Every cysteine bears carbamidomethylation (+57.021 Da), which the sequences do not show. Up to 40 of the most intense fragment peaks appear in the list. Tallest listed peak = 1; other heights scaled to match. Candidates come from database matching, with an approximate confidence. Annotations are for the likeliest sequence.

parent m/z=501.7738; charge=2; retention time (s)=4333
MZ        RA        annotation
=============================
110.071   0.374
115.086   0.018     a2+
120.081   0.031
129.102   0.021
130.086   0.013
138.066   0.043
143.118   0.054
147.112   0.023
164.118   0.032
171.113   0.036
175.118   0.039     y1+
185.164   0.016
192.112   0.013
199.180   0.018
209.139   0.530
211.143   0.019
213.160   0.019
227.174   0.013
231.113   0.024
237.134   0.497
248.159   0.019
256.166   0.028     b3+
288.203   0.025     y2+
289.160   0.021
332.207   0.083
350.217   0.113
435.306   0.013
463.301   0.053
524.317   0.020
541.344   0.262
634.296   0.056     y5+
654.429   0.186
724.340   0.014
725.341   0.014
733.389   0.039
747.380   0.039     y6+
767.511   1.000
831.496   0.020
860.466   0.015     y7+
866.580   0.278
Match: AALLCADLR, 0.90
Mods: only the fixed ones
Chemical formula: C42H75N13O13S
Theoretical neutral mass: 1001.5328 Da
Error: +0.2 ppm
Share of listed intensity explained: 5%
Bonds covered: 5 of 8
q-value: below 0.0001
Order taken from the database: C5-D7
Probably co-isolated: HVILPIVGR, 2+, precursor 502.32. Ions: b2+ at 237.134, b3+ at 350.217, b4+ at 463.301, y5+ at 541.344, y6+ at 654.429, y7+ at 767.511, y8+ at 866.580

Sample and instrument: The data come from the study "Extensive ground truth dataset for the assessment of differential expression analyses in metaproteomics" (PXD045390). The proteins had been digested by trypsin. Precursors were fragmented using HCD; instrument: Orbitrap Exploris 480.